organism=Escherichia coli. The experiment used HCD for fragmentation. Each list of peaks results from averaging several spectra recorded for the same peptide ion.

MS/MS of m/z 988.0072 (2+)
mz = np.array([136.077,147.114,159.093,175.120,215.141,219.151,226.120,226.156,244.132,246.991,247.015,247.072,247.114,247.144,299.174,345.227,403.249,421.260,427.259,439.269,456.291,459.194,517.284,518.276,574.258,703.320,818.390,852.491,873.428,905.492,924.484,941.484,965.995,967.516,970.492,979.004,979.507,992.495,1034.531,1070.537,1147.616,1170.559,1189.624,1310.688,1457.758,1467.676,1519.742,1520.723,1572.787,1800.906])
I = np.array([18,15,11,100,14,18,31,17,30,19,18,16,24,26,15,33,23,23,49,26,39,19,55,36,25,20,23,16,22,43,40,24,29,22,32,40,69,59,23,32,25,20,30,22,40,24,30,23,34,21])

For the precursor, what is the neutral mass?
The calculation (m/z − 1.00728) × 2 returns 1974.000 Da.

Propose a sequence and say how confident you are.
FVRDFYLEFNTSPAIR
Probability: 99%

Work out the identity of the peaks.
{"immonium Y": 136.077, "y1": 175.120, "a2": 219.151, "b2": 247.144, "b3": 403.249, "y4-NH3": 439.269, "y4": 456.291, "b4": 518.276, "y8": 905.492, "b7-NH3": 924.484, "b7": 941.484, "precursor-H2O++": 979.004, "precursor-NH3++": 979.507, "y9": 1034.531, "b8": 1070.537, "y10": 1147.616, "y11": 1310.688, "y12": 1457.758, "b12": 1519.742, "b12 isotope": 1520.723, "y13": 1572.787, "b15": 1800.906}

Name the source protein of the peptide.
Sulfurtransferase TusE (tusE, P0AB18), residues 49 to 64.

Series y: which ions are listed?
y1, y4, y8, y9, y10, y11, y12 and y13.

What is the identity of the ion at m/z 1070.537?
The peak at m/z 1070.537 is the ion b8, which here means the first 8 residues (FVRDFYLE), charge 1+.